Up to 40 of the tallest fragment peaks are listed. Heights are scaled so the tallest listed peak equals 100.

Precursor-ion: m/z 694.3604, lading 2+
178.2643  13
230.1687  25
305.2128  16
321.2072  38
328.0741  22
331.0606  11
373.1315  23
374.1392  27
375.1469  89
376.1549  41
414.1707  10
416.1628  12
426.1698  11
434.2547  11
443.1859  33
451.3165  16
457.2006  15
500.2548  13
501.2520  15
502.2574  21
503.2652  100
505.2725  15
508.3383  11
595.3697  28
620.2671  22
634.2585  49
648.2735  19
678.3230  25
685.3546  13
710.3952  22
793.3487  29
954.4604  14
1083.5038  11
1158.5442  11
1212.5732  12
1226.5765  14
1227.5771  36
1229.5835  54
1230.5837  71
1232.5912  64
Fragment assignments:
451.32 y1+
508.34 y2+
595.37 y3+
710.40 y4+
954.46 y6+
434.25 b1+
678.32 b3+
793.35 b4+
685.35 precursor-H2O++
305.21 tag ion
ID: [TMTpro]-EEDDSGK[TMTpro] (near certain, 98%)
Modifications: a TMTpro tag on the N-terminus and a TMTpro tag on K7
Precursor mass error: -4.4 ppm
Share of listed intensity explained: 17%
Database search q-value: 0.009
Precursor neutral mass: 1386.706 Da
Order not fixed by the main ion series: E2-D3

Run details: The sample: fraction: 7. Protease: trypsin. Which fragmentation method? HCD.